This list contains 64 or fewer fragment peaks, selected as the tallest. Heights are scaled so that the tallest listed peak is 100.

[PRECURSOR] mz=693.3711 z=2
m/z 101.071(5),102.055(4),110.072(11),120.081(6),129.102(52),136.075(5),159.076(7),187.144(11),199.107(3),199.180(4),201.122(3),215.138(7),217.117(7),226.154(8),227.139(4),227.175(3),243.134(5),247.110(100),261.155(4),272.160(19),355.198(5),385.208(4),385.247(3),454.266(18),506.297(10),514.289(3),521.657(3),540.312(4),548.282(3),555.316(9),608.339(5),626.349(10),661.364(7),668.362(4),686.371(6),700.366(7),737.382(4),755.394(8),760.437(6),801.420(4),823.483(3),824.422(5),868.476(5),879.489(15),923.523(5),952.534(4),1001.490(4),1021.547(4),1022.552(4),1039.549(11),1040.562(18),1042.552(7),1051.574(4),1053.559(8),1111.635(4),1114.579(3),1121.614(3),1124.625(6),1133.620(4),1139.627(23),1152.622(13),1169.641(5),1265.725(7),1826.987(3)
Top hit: SAILEATPKEVPM
Assignment confidence: 0.99
Other contenders: none found
Calculated mass: 1384.7272 Da; Precursor error: +0.3 ppm; Matched intensity: 43%; Bonds covered: 8 of 12; Observed mass: 1384.728 Da; Residues whose order the peaks leave open: S1-A2, P8-E10, P12-M13
Annotated peaks: immonium E (102.06) | b2 (159.08) | y2 (247.11) | b3 (272.16) | internal PKE (355.20) | b4 (385.25) | internal PKEV (454.27) | b5 (514.29) | b7-18 (668.36) | b7 (686.37) | y6 (700.37) | y7 (801.42) | y9 (1001.49) | b10-18 (1022.55) | b10 (1040.56) | a11 (1111.64) | y10 (1114.58) | b11-18 (1121.61) | b11 (1139.63)

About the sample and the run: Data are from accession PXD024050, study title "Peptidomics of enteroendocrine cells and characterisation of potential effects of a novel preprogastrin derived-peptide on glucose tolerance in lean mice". Sample species: Mus musculus. The workflow contained no protease digestion step. Tandem mass spectra were obtained on Q Exactive.